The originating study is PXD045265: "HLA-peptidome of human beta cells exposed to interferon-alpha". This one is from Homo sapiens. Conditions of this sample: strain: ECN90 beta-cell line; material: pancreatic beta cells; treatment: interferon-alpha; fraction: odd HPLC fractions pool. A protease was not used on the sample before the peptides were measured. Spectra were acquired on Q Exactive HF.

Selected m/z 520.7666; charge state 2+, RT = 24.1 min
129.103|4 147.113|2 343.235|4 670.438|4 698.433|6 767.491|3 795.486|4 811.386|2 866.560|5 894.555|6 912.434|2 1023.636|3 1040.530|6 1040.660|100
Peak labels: y1+ = 147.113, y7+ = 811.386, y8+ = 912.434, y1-H2O+ = 129.103, precursor+ = 1040.530
Proposed sequence: KTFEASTEK (90%)
Modifications: none | Theoretical neutral mass: 1039.5186 Da | Matched intensity: 10% | Bonds covered: 3 of 8 | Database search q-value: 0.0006 | Source protein: Syntaxin-binding protein 4 (STXBP4, Q6ZWJ1) | Location: 421-429 | Neutral mass: 1039.519 Da | Residues whose order the peaks leave open: F3-E8
Apparently also in the isolation window: RVKTNVPVK (2+, m/z 520.83): y3+ = 343.235, b6+ = 698.433, b7+ = 795.486, b8+ = 894.555